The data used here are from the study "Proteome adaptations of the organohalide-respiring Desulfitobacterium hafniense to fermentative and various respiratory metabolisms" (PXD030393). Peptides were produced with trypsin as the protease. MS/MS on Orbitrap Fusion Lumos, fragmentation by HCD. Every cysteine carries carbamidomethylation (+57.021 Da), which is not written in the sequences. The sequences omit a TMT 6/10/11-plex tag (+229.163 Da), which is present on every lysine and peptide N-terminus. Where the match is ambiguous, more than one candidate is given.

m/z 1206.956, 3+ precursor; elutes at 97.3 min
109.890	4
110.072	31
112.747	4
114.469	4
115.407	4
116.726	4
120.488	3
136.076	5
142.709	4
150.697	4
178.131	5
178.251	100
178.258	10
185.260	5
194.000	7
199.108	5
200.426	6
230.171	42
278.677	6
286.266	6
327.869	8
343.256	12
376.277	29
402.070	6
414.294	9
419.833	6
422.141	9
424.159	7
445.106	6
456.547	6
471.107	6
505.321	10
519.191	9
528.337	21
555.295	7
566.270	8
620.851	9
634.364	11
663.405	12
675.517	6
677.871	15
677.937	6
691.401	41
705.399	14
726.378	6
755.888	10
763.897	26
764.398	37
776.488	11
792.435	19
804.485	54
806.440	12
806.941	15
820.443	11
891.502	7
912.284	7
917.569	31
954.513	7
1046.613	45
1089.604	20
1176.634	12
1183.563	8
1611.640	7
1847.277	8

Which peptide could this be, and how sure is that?
1. LANYLIEHGNDGIVVCGTTGESPTVSAEEK 0.99

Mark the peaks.
* 110.072 = imm H
* 136.076 = imm Y
* 199.108 = internal PT
* 230.171 = intact tag
* 343.256 = b1
* 376.277 = y1
* 414.294 = b2
* 424.159 = internal HGND
* 505.321 = y2
* 528.337 = b3
* 620.851 = b9²⁺
* 634.364 = y3
* 663.405 = a4
* 677.871 = b10²⁺
* 691.401 = b4
* 705.399 = y4
* 726.378 = b11-H2O²⁺
* 763.897 = b12²⁺
* 764.398 = b12²⁺ isotope
* 776.488 = a5
* 792.435 = y5
* 804.485 = b5
* 820.443 = b13²⁺
* 891.502 = y6
* 917.569 = b6
* 1046.613 = b7
* 1089.604 = y8
* 1176.634 = y9

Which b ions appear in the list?
b1, b2, b3, b4, b5, b6, b7, b9, b10, b12 and b13.

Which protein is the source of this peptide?
4-hydroxy-tetrahydrodipicolinate synthase (dapA, B8FQY8), residues 28 to 57.

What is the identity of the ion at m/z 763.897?
The m/z 763.897 peak is b12²⁺, meaning the first 12 residues (LANYLIEHGNDG), charge 2+.